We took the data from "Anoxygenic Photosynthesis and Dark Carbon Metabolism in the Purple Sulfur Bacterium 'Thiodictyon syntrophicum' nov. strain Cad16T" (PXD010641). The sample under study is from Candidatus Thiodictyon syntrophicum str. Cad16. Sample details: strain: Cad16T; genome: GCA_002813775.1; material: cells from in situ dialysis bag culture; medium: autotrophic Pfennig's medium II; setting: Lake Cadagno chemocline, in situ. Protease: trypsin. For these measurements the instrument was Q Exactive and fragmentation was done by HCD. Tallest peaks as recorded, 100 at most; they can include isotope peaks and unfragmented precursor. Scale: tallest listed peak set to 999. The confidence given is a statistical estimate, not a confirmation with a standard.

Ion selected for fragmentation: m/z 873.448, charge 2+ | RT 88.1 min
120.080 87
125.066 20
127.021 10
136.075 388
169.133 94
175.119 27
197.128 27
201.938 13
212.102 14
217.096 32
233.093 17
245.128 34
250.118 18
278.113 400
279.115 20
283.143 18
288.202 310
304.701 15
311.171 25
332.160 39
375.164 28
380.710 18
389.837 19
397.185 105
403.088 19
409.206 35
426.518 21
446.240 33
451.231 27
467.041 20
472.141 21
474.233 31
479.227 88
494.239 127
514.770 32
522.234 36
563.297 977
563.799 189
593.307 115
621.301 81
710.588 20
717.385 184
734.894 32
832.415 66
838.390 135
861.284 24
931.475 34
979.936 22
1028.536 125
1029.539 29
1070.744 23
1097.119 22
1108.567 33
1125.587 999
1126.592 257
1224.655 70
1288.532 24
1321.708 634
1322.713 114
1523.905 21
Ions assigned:
- 1125.587: y10
- 563.297: y10²⁺
- 1321.708: y12
- 278.113: b3
- 136.075: Y immonium
- 288.202: y2
- 1126.592: y10 13C
- 563.799: y10²⁺ 13C
- 717.385: y6
- 494.239: a5
- 1028.536: y9
- 593.307: a6
- 1322.713: y12 13C
- 169.133: int. PV-CO
- 120.080: F immonium
- 621.301: b6
- 1224.655: y11
- 832.415: y7
- 522.234: b5
- 409.206: int. PPVD
- 931.475: y8
- 245.128: int. FP
- 1108.567: y10-NH3
- 514.770: y9²⁺
- 734.894: y13²⁺
- 1029.539: y9 13C
- 175.119: y1
- 197.128: int. PV
- 279.115: b3 13C
- 250.118: a3
Peptide call: GGYFPVPPVDSLNDLR
Confidence in the match: 99%
Lower-ranked matches: nothing close
Share of listed intensity explained: 86%; Protein match: Glutamine synthetase (THSYN_00045, A0A2K8U1V3); Location: 176-191; Observed mass: 1744.881 Da; Stretches of unproven order: G1-Y3, S11-D14